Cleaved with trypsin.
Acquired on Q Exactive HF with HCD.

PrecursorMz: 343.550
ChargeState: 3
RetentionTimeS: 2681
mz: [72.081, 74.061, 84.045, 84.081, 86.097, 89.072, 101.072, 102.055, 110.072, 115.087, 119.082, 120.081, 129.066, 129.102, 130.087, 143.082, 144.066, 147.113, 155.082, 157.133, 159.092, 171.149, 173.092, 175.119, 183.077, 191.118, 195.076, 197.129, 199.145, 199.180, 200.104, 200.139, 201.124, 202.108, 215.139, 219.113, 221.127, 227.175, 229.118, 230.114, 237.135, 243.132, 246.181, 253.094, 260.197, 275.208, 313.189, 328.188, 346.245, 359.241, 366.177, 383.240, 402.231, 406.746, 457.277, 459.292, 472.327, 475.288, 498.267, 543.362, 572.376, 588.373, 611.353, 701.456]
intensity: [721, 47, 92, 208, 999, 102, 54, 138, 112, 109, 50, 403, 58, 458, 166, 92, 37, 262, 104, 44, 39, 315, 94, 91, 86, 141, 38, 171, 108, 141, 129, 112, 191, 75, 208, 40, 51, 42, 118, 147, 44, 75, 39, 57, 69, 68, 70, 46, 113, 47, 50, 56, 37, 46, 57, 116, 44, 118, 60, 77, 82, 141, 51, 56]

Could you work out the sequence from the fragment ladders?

Precursor at m/z 343.550 and 3+, hence neutral mass 1027.628 Da.

y ions: C-terminus first, starting mass water plus a proton (19.018):
y1 147.113: +128.095 = K
y2 275.208: +128.095 = K
y3 346.245: +71.037 = A
y4 475.288: +129.043 = E
y5 588.373: +113.085 = L/I
y6 701.456: +113.083 = L/I
Last y ion to whole peptide (MH+): 327.18 = a gap, left open

b series, N-terminal residue first, counted from a proton (1.007):
b2 199.145: +198.138 = a gap consistent with V + V
b3 328.188: +129.043 = E

These singly charged ions give only part of the sequence: [gap 198.138]ELLEAKK. Leu and Ile weigh the same, so both are written L.

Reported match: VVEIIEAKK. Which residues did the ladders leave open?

198.138 Da is VV, whose residues add up to 198.137.
Its calculated mass is 1027.628 Da, and the precursor gives 1027.628.

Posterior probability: 0.99
Peak assignments: 72.081 [imm(V)]; 74.061 [y1^2+]; 84.045 [imm(E-H2O)]; 84.081 [imm(K-NH3)]; 86.097 [imm(L/I)]; 102.055 [imm(E)]; 129.102 [y1-H2O]; 130.087 [y1-NH3]; 147.113 [y1]; 171.149 [a2]; 199.145 [b2]; 275.208 [y2]; 328.188 [b3]; 346.245 [y3]; 406.746 [y7-H2O^2+]; 457.277 [y4-H2O]; 475.288 [y4]; 588.373 [y5]; 701.456 [y6]